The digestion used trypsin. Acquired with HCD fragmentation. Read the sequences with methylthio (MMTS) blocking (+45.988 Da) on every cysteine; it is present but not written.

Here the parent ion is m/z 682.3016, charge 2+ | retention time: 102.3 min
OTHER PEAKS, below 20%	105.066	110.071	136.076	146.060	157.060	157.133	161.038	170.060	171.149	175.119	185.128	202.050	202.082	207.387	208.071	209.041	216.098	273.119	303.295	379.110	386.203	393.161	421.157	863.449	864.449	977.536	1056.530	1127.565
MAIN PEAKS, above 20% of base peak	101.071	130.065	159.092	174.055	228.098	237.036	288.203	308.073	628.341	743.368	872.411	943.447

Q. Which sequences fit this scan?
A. SCALAEDPQDLR - 0.99

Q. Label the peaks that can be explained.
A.
immonium Q 101.071
int(AL-CO) 157.133
y1 175.119
int(AL) 185.128
a2 209.041
b2 237.036
y2 288.203
b3 308.073
y3-NH3 386.203
a4 393.161
b4 421.157
y5 628.341
y6 743.368
y7 872.411
y8 943.447
y9 1056.530
y10 1127.565

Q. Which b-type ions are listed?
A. b2, b3 and b4.

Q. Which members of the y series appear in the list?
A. y1, y2, y5, y6, y7, y8, y9 and y10.

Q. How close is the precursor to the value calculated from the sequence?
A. The m/z should be 682.3027 in theory, so the error is -1.6 ppm.

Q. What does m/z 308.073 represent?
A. m/z 308.073 is labelled b3, which refers to the first 3 residues (SCA), charge 1+.